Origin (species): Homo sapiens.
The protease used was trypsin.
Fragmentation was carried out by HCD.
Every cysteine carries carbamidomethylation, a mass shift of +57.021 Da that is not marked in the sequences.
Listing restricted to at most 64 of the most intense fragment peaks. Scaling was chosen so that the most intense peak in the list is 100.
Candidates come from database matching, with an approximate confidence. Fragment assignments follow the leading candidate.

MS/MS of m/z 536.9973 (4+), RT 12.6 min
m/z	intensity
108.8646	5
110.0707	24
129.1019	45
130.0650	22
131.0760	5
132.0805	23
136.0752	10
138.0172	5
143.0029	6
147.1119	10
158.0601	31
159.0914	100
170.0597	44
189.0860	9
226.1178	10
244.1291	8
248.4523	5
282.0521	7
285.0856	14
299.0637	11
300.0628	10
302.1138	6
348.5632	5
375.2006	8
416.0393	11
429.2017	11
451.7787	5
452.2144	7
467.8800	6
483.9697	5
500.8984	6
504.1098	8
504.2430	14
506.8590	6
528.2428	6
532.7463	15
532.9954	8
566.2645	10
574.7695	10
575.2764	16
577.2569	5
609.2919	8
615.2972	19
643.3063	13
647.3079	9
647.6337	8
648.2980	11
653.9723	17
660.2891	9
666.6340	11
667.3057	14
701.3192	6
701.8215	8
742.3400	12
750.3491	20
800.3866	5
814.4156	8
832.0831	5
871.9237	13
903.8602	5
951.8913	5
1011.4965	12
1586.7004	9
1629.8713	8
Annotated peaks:
- 147.1119: y1
- 375.2006: y3
- 504.2430: y4
- 667.3057: y5
- 574.7695: y9²⁺
- 643.3063: y10²⁺
- 429.2017: y10³⁺
- 750.3491: y12²⁺
- 871.9237: y14²⁺
- 615.2972: y15³⁺
- 302.1138: b2
- 129.1019: y1-H2O
- 244.1291: y2-NH3
- 566.2645: y9-NH3²⁺
- 532.7463: parent-NH3⁴⁺
- 110.0707: imm H
- 136.0752: imm Y
- 159.0914: imm W
- 532.9954: parent-NH3⁴⁺ 13C
Putative IDs:
1) WDTN[+0.9840]KVDHHTDKYENNK - 80%
2) WDTNKVDHHTDKYENNK selected as M+1 - 15%
Either deamidation, or the instrument picked a heavier isotope.
Protein: Coagulation factor XIII A chain (F13A1, P00488); Protein positions: 58-74